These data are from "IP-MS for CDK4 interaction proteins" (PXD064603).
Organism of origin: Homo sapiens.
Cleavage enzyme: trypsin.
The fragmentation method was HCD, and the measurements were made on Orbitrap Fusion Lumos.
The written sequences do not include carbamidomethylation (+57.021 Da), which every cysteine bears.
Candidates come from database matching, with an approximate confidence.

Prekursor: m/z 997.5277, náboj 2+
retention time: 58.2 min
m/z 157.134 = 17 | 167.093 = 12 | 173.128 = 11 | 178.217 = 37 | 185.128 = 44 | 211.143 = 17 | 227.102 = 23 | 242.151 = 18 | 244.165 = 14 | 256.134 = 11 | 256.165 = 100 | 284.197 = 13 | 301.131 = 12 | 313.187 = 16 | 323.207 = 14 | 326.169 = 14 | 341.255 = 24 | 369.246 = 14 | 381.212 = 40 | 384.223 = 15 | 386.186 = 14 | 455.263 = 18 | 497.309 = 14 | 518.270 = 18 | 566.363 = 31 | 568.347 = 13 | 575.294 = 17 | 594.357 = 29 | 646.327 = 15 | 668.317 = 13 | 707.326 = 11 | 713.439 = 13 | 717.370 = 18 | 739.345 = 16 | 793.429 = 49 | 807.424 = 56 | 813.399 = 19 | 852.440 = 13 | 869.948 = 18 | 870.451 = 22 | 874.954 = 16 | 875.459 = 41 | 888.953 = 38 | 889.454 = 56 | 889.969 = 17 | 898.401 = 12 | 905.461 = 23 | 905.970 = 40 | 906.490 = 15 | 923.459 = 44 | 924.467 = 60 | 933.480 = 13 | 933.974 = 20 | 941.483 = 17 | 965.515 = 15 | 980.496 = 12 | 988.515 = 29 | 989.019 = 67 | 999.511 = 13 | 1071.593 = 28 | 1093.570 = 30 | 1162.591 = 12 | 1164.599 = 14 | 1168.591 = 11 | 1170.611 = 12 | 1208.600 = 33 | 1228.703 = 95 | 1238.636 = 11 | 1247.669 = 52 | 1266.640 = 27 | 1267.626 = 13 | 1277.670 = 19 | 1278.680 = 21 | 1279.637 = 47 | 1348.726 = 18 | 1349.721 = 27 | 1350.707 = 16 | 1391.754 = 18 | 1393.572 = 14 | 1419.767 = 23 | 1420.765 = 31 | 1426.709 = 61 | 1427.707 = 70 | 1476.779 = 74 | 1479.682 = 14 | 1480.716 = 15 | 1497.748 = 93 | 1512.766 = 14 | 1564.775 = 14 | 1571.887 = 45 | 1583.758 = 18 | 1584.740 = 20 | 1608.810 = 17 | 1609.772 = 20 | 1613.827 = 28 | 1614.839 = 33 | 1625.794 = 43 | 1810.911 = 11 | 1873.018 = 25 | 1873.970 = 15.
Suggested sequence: IAALQAFADQLIAAGHYAK and a sodium ion in place of a proton (+21.982 Da), position not fixed by the fragments
Confidence: 90%
Organism: Homo sapiens
Matched peaks: y3 at 381.212; y4 at 518.270; y5 at 575.294; y6 at 646.327; y7 at 717.370; y10 at 1071.593; y11 at 1208.600; y12 at 1279.637; y13 at 1426.709; y14 at 1497.748; y15 at 1625.794; y15++ at 813.399; y16++ at 869.948; y17++ at 905.461; b2 at 185.128; b3 at 256.165; b4 at 369.246; b5 at 497.309; b6 at 568.347; b9 at 923.459; b11 at 1164.599; b12 at 1277.670; b13 at 1348.726; b14 at 1419.767; b15 at 1476.779; b16 at 1613.827; b16++ at 807.424; b17++ at 888.953; b18++ at 924.467; y14-NH3 at 1480.716; a2 at 157.134; a4 at 341.255; a14 at 1391.754; precursor-H2O++ at 988.515; precursor-NH3++ at 989.019; internal-LQ at 242.151; internal-HY at 301.131; internal-ALQ at 313.187; internal-AALQ at 384.223; y16++ 13C at 870.451; b17++ 13C at 889.454; y17++ 13C at 905.970; b12 13C at 1278.680; b13 13C at 1349.721; b14 13C at 1420.765; y13 13C at 1427.707; b16 13C at 1614.839